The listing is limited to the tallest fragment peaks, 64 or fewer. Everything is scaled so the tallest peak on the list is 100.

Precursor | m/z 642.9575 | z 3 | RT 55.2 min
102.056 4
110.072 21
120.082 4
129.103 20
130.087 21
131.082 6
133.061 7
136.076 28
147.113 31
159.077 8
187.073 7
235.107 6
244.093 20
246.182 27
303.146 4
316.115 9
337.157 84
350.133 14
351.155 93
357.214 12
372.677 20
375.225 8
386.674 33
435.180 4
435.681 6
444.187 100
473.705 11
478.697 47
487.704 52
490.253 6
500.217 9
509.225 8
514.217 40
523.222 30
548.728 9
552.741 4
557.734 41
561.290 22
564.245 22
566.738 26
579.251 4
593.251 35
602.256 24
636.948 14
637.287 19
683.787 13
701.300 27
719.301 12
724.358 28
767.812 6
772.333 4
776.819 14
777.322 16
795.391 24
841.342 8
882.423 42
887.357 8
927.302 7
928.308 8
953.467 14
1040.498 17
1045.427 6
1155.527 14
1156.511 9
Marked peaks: {"y1": 147.11, "y2": 246.18, "y3": 375.23, "y4": 490.25, "y5": 561.29, "y6": 724.36, "y7": 795.39, "y8": 882.42, "y9": 953.47, "y10": 1040.50, "y11": 1155.53, "b4": 564.25, "b5": 701.30, "b5²⁺": 351.16, "b6": 772.33, "b6²⁺": 386.67, "b7²⁺": 444.19, "b8²⁺": 487.70, "b9": 1045.43, "b9²⁺": 523.22, "b10²⁺": 566.74, "b11²⁺": 602.26, "b12²⁺": 683.79, "b13²⁺": 719.30, "b14²⁺": 776.82, "b15²⁺": 841.34, "y1-H2O": 129.10, "y1-NH3": 130.09, "y3-H2O": 357.21, "b2-NH3": 303.15, "b7-H2O²⁺": 435.18, "b8-H2O²⁺": 478.70, "b9-H2O²⁺": 514.22, "b10-H2O²⁺": 557.73, "b11-H2O²⁺": 593.25, "b14-H2O²⁺": 767.81, "p-H2O³⁺": 636.95, "p-NH3³⁺": 637.29, "internal-SA-CO": 131.08, "internal-SA": 159.08, "internal-AD": 187.07, "internal-AY": 235.11, "internal-ADE": 316.12, "internal-YAD": 350.13, "immonium E": 102.06, "immonium H": 110.07, "immonium Y": 136.08, "b14²⁺ M+1": 777.32}
Suggested sequence: YREDHADSASAYADEVK
ID confidence: 99%
Close rivals: none
PTMs: none; Calculated mass: 1925.8391 Da; Precursor mass error: +6.0 ppm; Intensity explained: 83%; Protein: Ethanolamine-phosphate phospho-lyase (ETNPPL, Q8TBG4); Protein's organism: Homo sapiens; Order not shown by the fragments: Y1-D4

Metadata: Sample source (organism): Homo sapiens. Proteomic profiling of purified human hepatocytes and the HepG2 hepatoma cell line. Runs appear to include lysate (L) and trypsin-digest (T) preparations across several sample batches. Recorded for this sample: method: Q Exactive, LC-MS/MS. The sample was digested using trypsin. These are HCD spectra.